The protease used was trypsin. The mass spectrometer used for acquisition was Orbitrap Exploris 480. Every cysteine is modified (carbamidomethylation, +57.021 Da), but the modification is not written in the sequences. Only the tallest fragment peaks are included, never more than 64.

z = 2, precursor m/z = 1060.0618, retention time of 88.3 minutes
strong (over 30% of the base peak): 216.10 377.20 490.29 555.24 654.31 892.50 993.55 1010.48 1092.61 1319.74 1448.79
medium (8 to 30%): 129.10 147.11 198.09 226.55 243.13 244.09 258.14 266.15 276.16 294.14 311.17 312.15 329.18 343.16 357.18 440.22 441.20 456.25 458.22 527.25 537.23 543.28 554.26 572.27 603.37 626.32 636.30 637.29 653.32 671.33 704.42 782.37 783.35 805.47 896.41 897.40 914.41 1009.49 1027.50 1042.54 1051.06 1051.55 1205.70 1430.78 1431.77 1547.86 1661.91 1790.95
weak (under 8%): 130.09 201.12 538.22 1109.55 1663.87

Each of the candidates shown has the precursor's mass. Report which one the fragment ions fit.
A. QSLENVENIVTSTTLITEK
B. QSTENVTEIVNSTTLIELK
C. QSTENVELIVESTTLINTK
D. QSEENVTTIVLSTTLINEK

A, that is, QSLENVENIVTSTTLITEK. The b and y ions that match come to 23 for A, 2 for B, 2 for C and 3 for D.

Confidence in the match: very strong, 99%
What each peak is: 129.10 y1-H2O; 130.09 y1-NH3; 147.11 y1; 198.09 b2-H2O; 201.12 int(SL); 216.10 b2; 243.13 int(LE); 244.09 int(EN); 258.14 y2-H2O; 276.16 y2; 311.17 b3-H2O; 312.15 b3-NH3; 329.18 b3; 343.16 int(ENV); 357.18 int(LEN); 377.20 y3; 440.22 b4-H2O; 441.20 b4-NH3; 456.25 int(LENV); 458.22 b4; 490.29 y4; 554.26 b5-H2O; 555.24 b5-NH3; 572.27 b5; 603.37 y5; 653.32 b6-H2O; 654.31 b6-NH3; 671.33 b6; 704.42 y6; 782.37 b7-H2O; 783.35 b7-NH3; 805.47 y7; 892.50 y8; 896.41 b8-H2O; 897.40 b8-NH3; 914.41 b8; 993.55 y9; 1009.49 b9-H2O; 1010.48 b9-NH3; 1027.50 b9; 1051.06 prec-H2O++; 1051.55 prec-NH3++; 1092.61 y10; 1109.55 b10-NH3; 1205.70 y11; 1319.74 y12; 1430.78 y13-H2O; 1431.77 y13-NH3; 1448.79 y13; 1547.86 y14; 1661.91 y15; 1790.95 y16